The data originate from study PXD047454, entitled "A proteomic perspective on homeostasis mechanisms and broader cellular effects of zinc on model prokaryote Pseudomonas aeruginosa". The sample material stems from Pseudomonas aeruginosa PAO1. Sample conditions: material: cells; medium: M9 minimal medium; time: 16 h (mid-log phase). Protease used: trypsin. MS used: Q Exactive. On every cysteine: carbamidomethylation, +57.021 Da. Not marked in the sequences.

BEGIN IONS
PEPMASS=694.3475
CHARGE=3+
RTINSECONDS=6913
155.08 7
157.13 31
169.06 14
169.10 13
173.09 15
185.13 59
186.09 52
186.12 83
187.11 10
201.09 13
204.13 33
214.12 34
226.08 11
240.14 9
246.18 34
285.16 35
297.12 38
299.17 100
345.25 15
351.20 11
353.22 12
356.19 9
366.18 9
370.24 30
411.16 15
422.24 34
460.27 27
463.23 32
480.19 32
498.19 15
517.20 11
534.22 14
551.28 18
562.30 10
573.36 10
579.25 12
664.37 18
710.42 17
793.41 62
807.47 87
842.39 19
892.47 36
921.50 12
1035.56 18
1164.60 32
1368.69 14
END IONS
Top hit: IANVAEDGFENNPHLDVVK
Probability correct: 99%
Bonds covered: 12 of 18 | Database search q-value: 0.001
Marked peaks: 246.18 [y2] | 345.25 [y3] | 460.27 [y4] | 573.36 [y5] | 710.42 [y6] | 807.47 [y7] | 1035.56 [y9] | 1164.60 [y10] | 1368.69 [y12] | 842.39 [y15^2] | 185.13 [b2] | 299.17 [b3] | 157.13 [a2] | 285.16 [internal ANV] | 356.19 [internal ANVA] | 366.18 [internal HLD] | 463.23 [internal PHLD] | 562.30 [internal PHLDV]